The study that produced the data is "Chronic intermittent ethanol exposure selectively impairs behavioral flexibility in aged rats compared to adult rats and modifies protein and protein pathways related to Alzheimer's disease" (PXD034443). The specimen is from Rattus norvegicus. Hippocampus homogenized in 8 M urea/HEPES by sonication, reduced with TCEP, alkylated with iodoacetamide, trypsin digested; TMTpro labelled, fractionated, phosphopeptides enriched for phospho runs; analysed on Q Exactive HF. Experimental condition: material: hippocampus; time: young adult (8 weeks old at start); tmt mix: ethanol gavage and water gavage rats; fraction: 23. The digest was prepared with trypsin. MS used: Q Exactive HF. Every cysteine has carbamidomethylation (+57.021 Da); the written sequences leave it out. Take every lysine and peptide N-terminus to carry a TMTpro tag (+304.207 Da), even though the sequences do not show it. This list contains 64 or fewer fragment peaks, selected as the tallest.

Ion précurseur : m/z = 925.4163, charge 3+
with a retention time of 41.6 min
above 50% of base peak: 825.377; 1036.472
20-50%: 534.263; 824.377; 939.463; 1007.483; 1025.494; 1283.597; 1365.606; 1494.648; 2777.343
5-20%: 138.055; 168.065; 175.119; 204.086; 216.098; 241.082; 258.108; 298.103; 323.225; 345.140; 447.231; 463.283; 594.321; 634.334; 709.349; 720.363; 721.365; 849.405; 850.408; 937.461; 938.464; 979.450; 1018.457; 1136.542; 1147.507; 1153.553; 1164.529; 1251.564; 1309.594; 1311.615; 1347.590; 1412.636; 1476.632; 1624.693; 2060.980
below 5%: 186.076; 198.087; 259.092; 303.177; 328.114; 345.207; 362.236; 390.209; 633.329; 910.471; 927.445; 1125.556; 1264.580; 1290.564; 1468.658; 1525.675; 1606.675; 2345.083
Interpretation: GTMDDISQEEGGSQGEESVSGSQR, 99%
Formula: C102[13C]7H177N31[15N]2O49S | Monoisotopic mass: 2773.2269 Da | Explained intensity: 25% | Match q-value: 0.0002 | Observed mass: 2773.227 Da
Fragment matches: 175.119 is y1 | 303.177 is y2 | 345.140 is int SQE | 362.236 is b1 | 390.209 is y3 | 447.231 is y4 | 463.283 is b2 | 534.263 is y5 | 594.321 is b3 | 633.329 is y6 | 709.349 is b4 | 720.363 is y7 | 824.377 is b5 | 849.405 is y8 | 937.461 is b6 | 938.464 is b6 isotope | 1290.564 is y13-NH3